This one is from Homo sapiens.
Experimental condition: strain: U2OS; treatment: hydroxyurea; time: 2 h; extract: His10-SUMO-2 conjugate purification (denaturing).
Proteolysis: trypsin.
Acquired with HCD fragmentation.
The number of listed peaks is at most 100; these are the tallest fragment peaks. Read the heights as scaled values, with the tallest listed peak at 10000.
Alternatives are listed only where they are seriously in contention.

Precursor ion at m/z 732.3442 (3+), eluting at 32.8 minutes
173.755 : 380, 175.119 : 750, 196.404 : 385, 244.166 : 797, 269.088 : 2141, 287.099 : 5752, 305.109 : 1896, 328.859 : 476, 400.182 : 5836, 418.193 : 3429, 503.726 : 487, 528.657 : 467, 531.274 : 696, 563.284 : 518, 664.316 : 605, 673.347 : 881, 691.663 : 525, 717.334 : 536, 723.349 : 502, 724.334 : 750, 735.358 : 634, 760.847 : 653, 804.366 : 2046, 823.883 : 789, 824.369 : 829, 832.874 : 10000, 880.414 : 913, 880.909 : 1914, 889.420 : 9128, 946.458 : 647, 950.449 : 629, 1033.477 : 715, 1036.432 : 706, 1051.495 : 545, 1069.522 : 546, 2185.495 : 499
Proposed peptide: (+43.01)-SSSIIGSSSASHTSQATSGANSK
P(correct): 0.99
Modified residues: carbamylation on the N-terminus
Formula: C85H143N29O39
Share of listed intensity explained: 81%
Cleavages seen: 11 of 22
Source protein: RecQ-like DNA helicase BLM (BLM, P54132)
Location: 1373-1395
Protein's organism: Homo sapiens
Observed mass: 2194.011 Da
Stretches of unproven order: S1-S3, S9-H12, S14-Q15, S18-K23
Interpreted peaks:
563.284: y6
664.316: y7 +T
735.358: y8 +A
950.449: y10 +SQ
1051.495: y11 +T
717.334: y15(2+)
760.847: y16(2+) +S
804.366: y17(2+) +S
832.874: y18(2+) +G
889.420: y19(2+) +I
305.109: b3 +(+43.01)-SSS
418.193: b4 +I
531.274: b5 +I
1033.477: y11-18
823.883: y18-18(2+)
824.369: y18-17(2+)
880.414: y19-18(2+)
880.909: y19-17(2+)
287.099: b3-18
400.182: b4-18